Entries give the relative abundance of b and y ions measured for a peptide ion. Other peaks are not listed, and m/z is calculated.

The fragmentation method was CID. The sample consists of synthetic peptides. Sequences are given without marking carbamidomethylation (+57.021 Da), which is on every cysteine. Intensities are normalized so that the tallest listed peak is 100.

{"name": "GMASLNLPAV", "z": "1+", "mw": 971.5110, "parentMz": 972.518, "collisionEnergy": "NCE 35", "data": [[286.176, 4.2, "y3"], [347.138, 0.5, "b4"], [399.260, 6.6, "y4"], [460.222, 1.8, "b5"], [513.303, 4.1, "y5"], [574.265, 5.5, "b6"], [626.387, 2.6, "y6"], [687.349, 100.0, "b7"], [713.419, 4.3, "y7"], [784.402, 6.9, "b8"], [784.456, 6.9, "y8"], [855.439, 26.3, "b9"], [915.497, 0.2, "y9"]]}

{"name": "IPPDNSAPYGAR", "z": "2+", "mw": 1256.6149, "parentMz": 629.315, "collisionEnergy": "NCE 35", "data": [[211.144, 3.0, "b2"], [246.156, 0.1, "y2"], [303.178, 0.2, "y3"], [308.197, 0.2, "b3"], [361.185, 0.1, "y7(2+)"], [418.206, 0.1, "y8(2+)"], [423.224, 1.2, "b4"], [466.241, 0.2, "y4"], [524.246, 14.0, "y10(2+)"], [537.267, 0.9, "b5"], [563.294, 5.9, "y5"], [572.773, 100.0, "y11(2+)"], [624.299, 0.1, "b6"], [634.331, 0.9, "y6"], [695.336, 2.3, "b7"], [721.363, 1.7, "y7"], [792.389, 0.1, "b8"], [835.406, 3.5, "y8"], [950.433, 1.0, "y9"], [955.452, 0.2, "b9"], [1012.473, 0.1, "b10"], [1047.485, 35.6, "y10"], [1083.510, 0.3, "b11"], [1144.538, 0.4, "y11"]]}

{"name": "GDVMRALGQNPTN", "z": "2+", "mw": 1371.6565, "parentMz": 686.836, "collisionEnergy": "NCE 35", "data": [[234.108, 3.2, "y2"], [331.161, 17.5, "y3"], [445.204, 27.6, "y4"], [551.277, 8.0, "y10(2+)"], [559.266, 8.8, "b5"], [573.263, 21.9, "y5"], [600.811, 24.5, "y11(2+)"], [620.809, 100.0, "b12(2+)"], [630.284, 75.9, "y6"], [630.303, 75.9, "b6"], [658.325, 18.9, "y12(2+)"], [743.368, 56.2, "y7"], [743.387, 56.2, "b7"], [800.408, 3.5, "b8"], [814.405, 11.8, "y8"], [928.467, 53.8, "b9"], [970.506, 12.0, "y9"], [1042.510, 52.3, "b10"], [1101.547, 3.1, "y10"], [1200.615, 7.8, "y11"]]}

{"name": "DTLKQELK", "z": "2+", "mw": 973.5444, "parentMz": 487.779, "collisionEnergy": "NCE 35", "data": [[147.113, 13.9, "y1"], [217.082, 9.0, "b2"], [259.153, 1.6, "y4(2+)"], [260.197, 97.7, "y2"], [323.200, 6.5, "y5(2+)"], [330.166, 3.1, "b3"], [358.185, 1.9, "b6(2+)"], [379.742, 44.1, "y6(2+)"], [389.239, 11.3, "y3"], [430.266, 93.9, "y7(2+)"], [458.261, 8.2, "b4"], [517.298, 34.9, "y4"], [586.320, 8.4, "b5"], [645.393, 63.3, "y5"], [715.362, 100.0, "b6"], [758.477, 33.5, "y6"], [828.446, 26.0, "b7"], [859.525, 0.6, "y7"]]}

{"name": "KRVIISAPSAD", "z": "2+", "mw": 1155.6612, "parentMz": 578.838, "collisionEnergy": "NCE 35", "data": [[205.082, 2.0, "y2"], [285.203, 1.0, "b2"], [292.114, 2.6, "y3"], [305.724, 0.1, "b5(2+)"], [349.240, 1.0, "b6(2+)"], [384.272, 0.6, "b3"], [384.758, 2.1, "b7(2+)"], [389.167, 80.0, "y4"], [433.285, 13.5, "b8(2+)"], [460.204, 10.6, "y5"], [476.801, 11.8, "b9(2+)"], [497.356, 12.0, "b4"], [512.319, 82.0, "b10(2+)"], [547.236, 10.6, "y6"], [610.440, 15.8, "b5"], [660.320, 4.0, "y7"], [697.472, 6.6, "b6"], [768.509, 100.0, "b7"], [773.404, 0.4, "y8"], [865.562, 2.1, "b8"], [872.472, 0.7, "y9"], [952.594, 2.0, "b9"], [1023.631, 0.6, "b10"], [1028.573, 1.6, "y10"]]}

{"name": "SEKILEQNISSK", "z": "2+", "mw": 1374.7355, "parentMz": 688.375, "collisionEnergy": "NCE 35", "data": [[217.082, 1.4, "b2"], [234.145, 2.4, "y2"], [321.177, 12.0, "y3"], [345.177, 7.5, "b3"], [403.206, 0.6, "y7(2+)"], [414.727, 1.4, "b7(2+)"], [434.261, 4.8, "y4"], [458.261, 39.7, "b4"], [471.748, 2.6, "b8(2+)"], [516.290, 2.4, "y9(2+)"], [528.290, 3.0, "b9(2+)"], [548.304, 13.3, "y5"], [571.345, 24.9, "b5"], [580.338, 60.6, "y10(2+)"], [615.322, 5.3, "b11(2+)"], [676.362, 32.4, "y6"], [700.388, 14.5, "b6"], [805.405, 44.1, "y7"], [828.446, 6.0, "b7"], [918.489, 100.0, "y8"], [942.489, 6.0, "b8"], [1031.573, 49.9, "y9"], [1055.573, 14.5, "b9"], [1142.605, 7.9, "b10"], [1159.668, 3.7, "y10"], [1229.637, 6.6, "b11"]]}

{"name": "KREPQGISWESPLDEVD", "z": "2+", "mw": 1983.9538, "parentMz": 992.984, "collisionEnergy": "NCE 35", "data": [[285.203, 0.9, "b2"], [362.156, 0.3, "y3"], [414.246, 5.7, "b3"], [477.183, 0.5, "y4"], [511.299, 1.3, "b4"], [590.267, 0.4, "y5"], [606.312, 1.8, "b10(2+)"], [639.357, 7.3, "b5"], [649.828, 2.6, "b11(2+)"], [687.320, 20.7, "y6"], [696.379, 4.3, "b6"], [698.354, 1.6, "b12(2+)"], [754.896, 12.1, "b13(2+)"], [774.352, 16.7, "y7"], [809.463, 33.1, "b7"], [812.410, 100.0, "b14(2+)"], [876.931, 40.2, "b15(2+)"], [896.495, 6.1, "b8"], [903.394, 6.6, "y8"], [926.465, 95.2, "b16(2+)"], [1082.574, 10.8, "b9"], [1089.474, 4.0, "y9"], [1176.505, 6.5, "y10"], [1211.617, 38.7, "b10"], [1289.590, 0.6, "y11"], [1298.649, 14.6, "b11"], [1346.611, 1.8, "y12"], [1395.702, 0.4, "b12"], [1474.670, 0.2, "y13"], [1508.786, 2.5, "b13"], [1571.722, 5.5, "y14"], [1623.812, 1.9, "b14"], [1700.765, 1.2, "y15"], [1856.866, 0.9, "y16"]]}

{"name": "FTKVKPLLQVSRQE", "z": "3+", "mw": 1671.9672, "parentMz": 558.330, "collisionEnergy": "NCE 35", "data": [[189.113, 0.3, "b3(2+)"], [249.123, 11.1, "b2"], [260.130, 1.0, "y4(2+)"], [276.119, 3.0, "y2"], [302.694, 1.1, "b5(2+)"], [309.664, 3.2, "y5(2+)"], [351.221, 1.6, "b6(2+)"], [373.693, 3.9, "y6(2+)"], [377.218, 8.9, "b3"], [407.763, 41.2, "b7(2+)"], [430.235, 4.4, "y7(2+)"], [432.220, 11.1, "y3"], [464.305, 19.9, "b8(2+)"], [476.287, 26.6, "b4"], [519.252, 100.0, "y4"], [528.334, 29.8, "b9(2+)"], [535.304, 19.8, "y9(2+)"], [577.868, 17.0, "b10(2+)"], [599.351, 43.8, "y10(2+)"], [604.382, 8.6, "b5"], [618.321, 93.2, "y5"], [621.384, 7.3, "b11(2+)"], [648.885, 43.5, "y11(2+)"], [699.435, 17.0, "b12(2+)"], [701.434, 2.4, "b6"], [712.933, 71.1, "y12(2+)"], [746.379, 65.9, "y6"], [763.457, 51.9, "y13(2+)"], [763.464, 51.9, "b13(2+)"], [814.519, 10.3, "b7"], [859.463, 13.7, "y7"], [927.603, 13.8, "b8"], [972.547, 1.4, "y8"], [1055.661, 2.4, "b9"], [1069.600, 17.8, "y9"], [1154.730, 0.1, "b10"], [1197.695, 0.7, "y10"], [1296.763, 0.1, "y11"]]}

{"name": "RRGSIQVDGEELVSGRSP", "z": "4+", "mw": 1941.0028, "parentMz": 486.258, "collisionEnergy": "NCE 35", "data": [[157.108, 0.1, "b2(2+)"], [190.787, 0.1, "b5(3+)"], [203.103, 0.7, "y2"], [229.135, 0.4, "b4(2+)"], [233.473, 0.1, "b6(3+)"], [252.132, 4.3, "y5(2+)"], [266.496, 0.1, "b7(3+)"], [301.666, 5.1, "y6(2+)"], [304.839, 0.1, "b8(3+)"], [313.210, 0.1, "b2"], [349.706, 2.6, "b6(2+)"], [358.208, 1.4, "y7(2+)"], [359.204, 0.9, "y3"], [370.231, 0.4, "b3"], [399.241, 0.9, "b7(2+)"], [409.874, 2.4, "b11(3+)"], [416.225, 17.0, "y4"], [447.569, 69.5, "b12(3+)"], [456.754, 11.2, "b8(2+)"], [457.263, 11.2, "b4"], [480.592, 1.1, "b13(3+)"], [503.257, 39.6, "y5"], [509.602, 45.5, "b14(3+)"], [515.762, 0.9, "y10(2+)"], [528.609, 2.3, "b15(3+)"], [549.786, 2.9, "b10(2+)"], [570.347, 0.6, "b5"], [573.275, 1.1, "y11(2+)"], [580.643, 3.0, "b16(3+)"], [595.974, 0.6, "y17(3+)"], [602.326, 7.4, "y6"], [609.654, 7.0, "b17(3+)"], [614.307, 40.9, "b11(2+)"], [622.810, 0.3, "y12(2+)"], [670.849, 100.0, "b12(2+)"], [698.406, 0.2, "b6"], [715.410, 0.2, "y7"], [720.384, 6.7, "b13(2+)"], [743.381, 0.2, "y14(2+)"], [792.410, 0.1, "b15(2+)"], [797.474, 0.1, "b7"], [815.408, 0.1, "y16(2+)"], [844.452, 0.1, "y8"], [870.461, 0.1, "b16(2+)"], [893.458, 0.1, "y17(2+)"], [912.501, 0.2, "b8"], [969.522, 0.1, "b9"], [1030.516, 0.1, "y10"]]}

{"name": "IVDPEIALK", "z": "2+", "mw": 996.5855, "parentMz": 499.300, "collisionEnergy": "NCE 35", "data": [[147.113, 0.2, "y1"], [213.160, 26.0, "b2"], [260.197, 0.4, "y2"], [328.187, 14.2, "b3"], [331.234, 0.8, "y3"], [335.710, 0.3, "y6(2+)"], [393.224, 3.3, "y7(2+)"], [425.239, 0.1, "b4"], [442.758, 0.4, "y8(2+)"], [444.318, 0.5, "y4"], [554.282, 0.3, "b5"], [573.361, 0.3, "y5"], [667.366, 0.7, "b6"], [670.413, 25.4, "y6"], [738.403, 0.6, "b7"], [785.440, 100.0, "y7"], [851.487, 1.6, "b8"], [884.509, 4.8, "y8"]]}

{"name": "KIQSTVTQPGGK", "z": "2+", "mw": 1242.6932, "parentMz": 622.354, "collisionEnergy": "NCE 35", "data": [[204.134, 4.0, "y2"], [242.186, 10.7, "b2"], [261.156, 7.8, "y3"], [294.161, 0.6, "y6(2+)"], [329.200, 1.9, "b6(2+)"], [358.208, 100.0, "y4"], [370.245, 6.6, "b3"], [394.219, 0.9, "y8(2+)"], [457.277, 3.9, "b4"], [486.267, 6.3, "y5"], [501.764, 1.7, "y10(2+)"], [520.790, 0.4, "b10(2+)"], [549.301, 4.9, "b11(2+)"], [558.306, 12.5, "y11(2+)"], [558.325, 12.5, "b5"], [587.315, 41.2, "y6"], [657.393, 13.1, "b6"], [686.383, 28.0, "y7"], [758.441, 10.0, "b7"], [787.431, 20.7, "y8"], [874.463, 65.7, "y9"], [886.499, 49.4, "b8"], [983.552, 1.8, "b9"], [1002.521, 60.2, "y10"], [1040.573, 3.1, "b10"], [1097.595, 5.4, "b11"], [1115.605, 43.0, "y11"]]}

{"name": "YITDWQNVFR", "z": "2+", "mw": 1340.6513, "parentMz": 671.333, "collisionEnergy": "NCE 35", "data": [[277.155, 19.9, "b2"], [322.187, 29.1, "y2"], [332.182, 0.4, "y5(2+)"], [378.202, 7.1, "b3"], [421.256, 7.6, "y3"], [425.222, 4.5, "y6(2+)"], [482.735, 0.9, "y7(2+)"], [493.229, 10.6, "b4"], [533.259, 28.1, "y8(2+)"], [535.299, 29.0, "y4"], [589.801, 4.6, "y9(2+)"], [663.357, 27.4, "y5"], [679.309, 4.5, "b5"], [807.367, 9.8, "b6"], [849.437, 28.5, "y6"], [921.410, 3.0, "b7"], [964.464, 26.3, "y7"], [1020.479, 16.1, "b8"], [1065.511, 100.0, "y8"], [1167.547, 4.4, "b9"], [1178.595, 1.1, "y9"]]}

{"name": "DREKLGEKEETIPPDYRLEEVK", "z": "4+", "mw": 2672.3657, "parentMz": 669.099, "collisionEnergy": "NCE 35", "data": [[188.116, 0.1, "y3(2+)"], [201.093, 0.8, "b3(2+)"], [233.798, 0.4, "b6(3+)"], [246.181, 12.2, "y2"], [258.489, 1.2, "y6(3+)"], [265.140, 0.2, "b4(2+)"], [272.135, 1.0, "b2"], [309.179, 0.2, "y5(2+)"], [312.843, 0.5, "y7(3+)"], [319.510, 0.1, "b8(3+)"], [350.193, 0.3, "b6(2+)"], [351.185, 0.4, "y8(3+)"], [375.224, 1.5, "y3"], [383.536, 0.5, "y9(3+)"], [387.229, 0.9, "y6(2+)"], [401.178, 1.5, "b3"], [405.539, 0.9, "b10(3+)"], [414.714, 1.7, "b7(2+)"], [415.887, 0.9, "y10(3+)"], [439.221, 0.7, "b11(3+)"], [468.761, 78.1, "y7(2+)"], [476.916, 1.8, "b12(3+)"], [478.762, 13.8, "b8(2+)"], [487.265, 1.8, "y12(3+)"], [504.266, 1.4, "y4"], [509.267, 1.4, "b13(3+)"], [526.275, 1.9, "y8(2+)"], [529.273, 2.9, "b4"], [530.279, 2.3, "y13(3+)"], [543.283, 3.4, "b9(2+)"], [573.293, 1.7, "y14(3+)"], [574.801, 2.1, "y9(2+)"], [607.804, 12.4, "b10(2+)"], [615.991, 6.3, "y15(3+)"], [617.350, 3.5, "y5"], [623.327, 26.8, "y10(2+)"], [634.314, 5.1, "b16(3+)"], [642.357, 7.4, "b5"], [658.328, 9.5, "b11(2+)"], [659.005, 1.9, "y16(3+)"], [686.348, 2.5, "b17(3+)"], [699.378, 2.2, "b6"], [714.870, 43.4, "b12(2+)"], [715.707, 14.8, "y18(3+)"], [730.393, 5.2, "y12(2+)"], [758.406, 3.0, "y19(3+)"], [763.396, 5.3, "b13(2+)"], [773.452, 4.4, "y6"], [794.914, 6.3, "y13(2+)"], [801.420, 5.4, "y20(3+)"], [810.071, 53.1, "b20(3+)"], [811.923, 11.7, "b14(2+)"], [828.421, 7.0, "b7"], [853.454, 2.6, "y21(3+)"], [859.436, 11.7, "y14(2+)"], [869.436, 100.0, "b15(2+)"], [923.483, 2.0, "y15(2+)"], [936.515, 2.4, "y7"], [956.516, 1.6, "b8"], [988.005, 0.4, "y16(2+)"], [1016.515, 0.8, "y17(2+)"], [1051.542, 0.9, "y8"], [1085.559, 1.1, "b9"], [1085.561, 1.1, "b18(2+)"], [1148.595, 1.7, "y9"], [1201.626, 0.3, "y20(2+)"], [1214.601, 2.0, "b10"], [1214.603, 2.0, "b20(2+)"], [1245.647, 2.6, "y10"], [1264.137, 0.1, "b21(2+)"], [1315.649, 0.4, "b11"], [1358.731, 0.1, "y11"], [1428.733, 4.2, "b12"], [1459.779, 0.1, "y12"], [1525.786, 0.1, "b13"]]}

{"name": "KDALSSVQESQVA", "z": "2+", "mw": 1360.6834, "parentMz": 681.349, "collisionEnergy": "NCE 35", "data": [[244.129, 1.2, "b2"], [315.166, 2.4, "b3"], [317.182, 1.2, "y3"], [351.195, 0.1, "b7(2+)"], [404.214, 2.4, "y4"], [415.224, 0.2, "b8(2+)"], [428.250, 6.4, "b4"], [479.746, 1.1, "b9(2+)"], [515.282, 7.2, "b5"], [523.262, 2.2, "b10(2+)"], [533.257, 2.6, "y5"], [587.291, 21.6, "b11(2+)"], [602.314, 4.1, "b6"], [636.825, 100.0, "b12(2+)"], [661.315, 10.6, "y6"], [701.383, 19.1, "b7"], [760.384, 1.9, "y7"], [829.441, 8.7, "b8"], [847.416, 3.3, "y8"], [934.448, 5.3, "y9"], [958.484, 9.1, "b9"], [1045.516, 4.7, "b10"], [1047.532, 1.2, "y10"], [1118.569, 0.4, "y11"], [1173.575, 14.2, "b11"], [1233.596, 0.1, "y12"], [1272.643, 0.1, "b12"]]}